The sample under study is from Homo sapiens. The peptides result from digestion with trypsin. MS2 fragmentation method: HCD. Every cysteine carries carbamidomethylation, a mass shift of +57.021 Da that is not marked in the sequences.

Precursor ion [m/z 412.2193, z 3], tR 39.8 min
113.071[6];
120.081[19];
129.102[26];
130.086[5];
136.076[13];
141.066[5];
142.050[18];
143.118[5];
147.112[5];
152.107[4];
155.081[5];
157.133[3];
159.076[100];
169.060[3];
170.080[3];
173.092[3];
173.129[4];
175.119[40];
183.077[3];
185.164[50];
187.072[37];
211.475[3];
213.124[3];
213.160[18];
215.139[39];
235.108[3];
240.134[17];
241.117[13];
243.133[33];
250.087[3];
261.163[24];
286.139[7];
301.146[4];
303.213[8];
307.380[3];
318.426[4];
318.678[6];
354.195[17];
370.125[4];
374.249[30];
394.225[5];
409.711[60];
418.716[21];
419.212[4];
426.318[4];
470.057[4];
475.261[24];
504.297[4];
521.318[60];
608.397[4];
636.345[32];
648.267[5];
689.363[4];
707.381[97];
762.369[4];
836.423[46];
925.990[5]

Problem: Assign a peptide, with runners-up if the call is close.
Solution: {"N(deam)AVLEADFAKR": 0.99}

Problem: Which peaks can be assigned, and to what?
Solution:
m/z 120.081: immonium F
m/z 159.076: a2
m/z 169.060: b2-H2O
m/z 175.119: y1
m/z 185.164: VL-CO internal
m/z 187.072: b2
m/z 213.160: VL internal
m/z 215.139: LE-CO internal
m/z 243.133: LE internal
m/z 261.163: y4++
m/z 286.139: b3
m/z 303.213: y2
m/z 318.678: y5++
m/z 354.195: y6++
m/z 374.249: y3
m/z 409.711: y7-H2O++
m/z 418.716: y7++
m/z 475.261: y8++
m/z 504.297: y4-NH3
m/z 521.318: y4
m/z 636.345: y5
m/z 707.381: y6
m/z 836.423: y7

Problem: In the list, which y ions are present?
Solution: y1, y2, y3, y4, y5, y6, y7 and y8.